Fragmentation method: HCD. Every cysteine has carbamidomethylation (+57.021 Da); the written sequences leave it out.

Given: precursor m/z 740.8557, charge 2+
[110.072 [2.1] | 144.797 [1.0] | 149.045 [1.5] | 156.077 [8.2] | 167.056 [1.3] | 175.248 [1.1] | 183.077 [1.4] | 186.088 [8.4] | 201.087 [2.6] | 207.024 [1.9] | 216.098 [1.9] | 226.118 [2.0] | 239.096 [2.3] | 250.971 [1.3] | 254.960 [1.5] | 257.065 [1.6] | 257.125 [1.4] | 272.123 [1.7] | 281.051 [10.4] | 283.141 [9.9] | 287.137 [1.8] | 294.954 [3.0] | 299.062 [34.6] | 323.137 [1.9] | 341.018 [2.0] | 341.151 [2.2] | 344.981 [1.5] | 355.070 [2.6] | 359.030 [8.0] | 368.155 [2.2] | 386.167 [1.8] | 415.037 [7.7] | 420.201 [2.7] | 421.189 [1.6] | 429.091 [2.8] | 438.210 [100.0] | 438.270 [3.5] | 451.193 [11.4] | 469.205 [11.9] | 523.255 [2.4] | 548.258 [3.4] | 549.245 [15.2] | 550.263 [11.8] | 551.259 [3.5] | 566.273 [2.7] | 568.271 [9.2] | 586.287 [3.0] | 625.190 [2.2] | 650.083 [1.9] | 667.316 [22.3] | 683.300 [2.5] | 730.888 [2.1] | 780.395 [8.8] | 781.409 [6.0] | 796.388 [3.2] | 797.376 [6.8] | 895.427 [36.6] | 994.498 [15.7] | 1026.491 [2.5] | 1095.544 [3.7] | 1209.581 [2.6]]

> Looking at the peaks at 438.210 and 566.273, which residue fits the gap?
The gap is 128.063, which matches glutamine (Q), residue mass 128.059.

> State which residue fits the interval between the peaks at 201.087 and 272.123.
Gap 71.036: alanine (A), residue mass 71.037.

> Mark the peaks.
110.072 = imm. H, 156.077 = y1+, 183.077 = b2-H2O+, 186.088 = int AN, 201.087 = b2+, 216.098 = int NT, 226.118 = int QP, 257.125 = int AAN, 272.123 = b3+, 283.141 = int QPG, 287.137 = int ANT, 368.155 = b4-H2O+, 386.167 = b4+, 420.201 = y4-H2O+, 421.189 = y4-NH3+, 438.210 = y4+, 469.205 = b5-H2O+, 549.245 = y5-NH3+, 566.273 = y5+, 568.271 = b6-H2O+, 586.287 = b6+, 667.316 = y6+, 683.300 = b7-H2O+, 780.395 = y7+, 796.388 = b8-H2O+, 797.376 = b8-NH3+, 895.427 = y8+, 994.498 = y9+, 1095.544 = y10+, 1209.581 = y11+

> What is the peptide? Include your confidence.
EAANTVDITQPGQH
Confidence: high

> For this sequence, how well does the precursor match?
The mass error is +1.0 ppm, as the calculated m/z is 740.8550.

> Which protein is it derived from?
Regulator of G-protein signaling 9 (RGS9, O75916), residues 460 to 473.

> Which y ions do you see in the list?
y1, y4, y5, y6, y7, y8, y9, y10 and y11.

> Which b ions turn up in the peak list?
b2, b3, b4 and b6.